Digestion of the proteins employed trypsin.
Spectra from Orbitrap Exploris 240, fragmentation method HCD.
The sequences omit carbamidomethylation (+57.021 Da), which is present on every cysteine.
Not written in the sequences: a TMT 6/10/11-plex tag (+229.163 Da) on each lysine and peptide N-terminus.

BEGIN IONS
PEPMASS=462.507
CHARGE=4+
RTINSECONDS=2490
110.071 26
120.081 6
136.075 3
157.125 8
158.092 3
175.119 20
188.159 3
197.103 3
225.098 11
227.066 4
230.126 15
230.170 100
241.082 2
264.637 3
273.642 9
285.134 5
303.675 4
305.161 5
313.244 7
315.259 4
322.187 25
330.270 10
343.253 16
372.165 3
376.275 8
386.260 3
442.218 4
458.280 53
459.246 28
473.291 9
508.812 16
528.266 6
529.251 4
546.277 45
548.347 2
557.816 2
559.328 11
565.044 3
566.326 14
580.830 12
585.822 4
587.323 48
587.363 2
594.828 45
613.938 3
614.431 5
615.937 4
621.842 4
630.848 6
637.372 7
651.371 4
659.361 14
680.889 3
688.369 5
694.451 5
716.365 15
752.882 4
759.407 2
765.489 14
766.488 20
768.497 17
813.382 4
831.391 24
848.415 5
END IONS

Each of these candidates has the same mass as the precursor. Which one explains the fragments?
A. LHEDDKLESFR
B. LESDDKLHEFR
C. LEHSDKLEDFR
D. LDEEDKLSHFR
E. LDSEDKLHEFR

Option D: LDEEDKLSHFR.

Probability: 0.99
Marked peaks: 230.170 = cleaved tag, 458.280 = b2, 587.323 = b3, 546.277 = y4, 594.828 = b6++, 459.246 = y3, 110.071 = immonium H, 322.187 = y2, 831.391 = b5, 175.119 = y1, 508.812 = y6++, 343.253 = b1, 716.365 = b4, 230.126 = y3++, 659.361 = y5, 566.326 = y7++, 225.098 = int(SH), 559.328 = a3, 273.642 = y4++, 473.291 = int(DK), 528.266 = y4-H2O, 630.848 = y8++, 120.081 = immonium F, 285.134 = int(HF), 305.161 = y2-NH3, 688.369 = a4, 621.842 = y8-H2O++, 651.371 = b7++, 315.259 = a1, 585.822 = b6-H2O++, 813.382 = b5-H2O, 442.218 = y3-NH3, 529.251 = y4-NH3, 752.882 = y10++, 158.092 = y1-NH3, 372.165 = int(SHF), 264.637 = y4-H2O++, 197.103 = int(SH-CO), 557.816 = y7-NH3++